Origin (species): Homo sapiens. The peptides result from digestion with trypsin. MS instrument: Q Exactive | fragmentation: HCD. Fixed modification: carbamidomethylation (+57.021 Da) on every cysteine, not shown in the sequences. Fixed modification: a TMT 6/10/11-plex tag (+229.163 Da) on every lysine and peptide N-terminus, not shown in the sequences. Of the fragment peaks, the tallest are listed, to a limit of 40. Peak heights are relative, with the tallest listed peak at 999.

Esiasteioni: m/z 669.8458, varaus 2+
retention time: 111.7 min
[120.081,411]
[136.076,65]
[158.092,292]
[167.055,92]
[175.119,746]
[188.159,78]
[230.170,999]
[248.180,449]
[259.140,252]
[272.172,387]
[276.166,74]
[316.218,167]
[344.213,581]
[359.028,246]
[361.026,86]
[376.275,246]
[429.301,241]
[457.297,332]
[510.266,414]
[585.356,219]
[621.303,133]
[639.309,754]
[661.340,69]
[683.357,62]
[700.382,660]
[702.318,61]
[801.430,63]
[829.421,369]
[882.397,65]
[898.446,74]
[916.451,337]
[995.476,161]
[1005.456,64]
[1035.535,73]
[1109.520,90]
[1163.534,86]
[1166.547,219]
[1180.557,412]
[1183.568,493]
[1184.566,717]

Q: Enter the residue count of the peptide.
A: The peptide has 9 residues.

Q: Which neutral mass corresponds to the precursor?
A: First m/z − 1.00728, then × 2: 1337.677 Da.

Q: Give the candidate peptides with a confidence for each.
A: NLQDESFTR - near certain

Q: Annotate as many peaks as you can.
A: imm. F (120.081), y1-NH3 (158.092), y1 (175.119), whole tag (230.170), y2-NH3 (259.140), y2 (276.166), a1 (316.218), b1 (344.213), a2 (429.301), b2 (457.297), y4 (510.266), b3 (585.356), y5-H2O (621.303), y5 (639.309), b4-NH3 (683.357), b4 (700.382), a5 (801.430), b5 (829.421), y7 (882.397), b6-H2O (898.446), b6 (916.451), y8 (995.476)

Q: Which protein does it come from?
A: Prohibitin-2 (PHB2, Q99623), residues 281 to 289.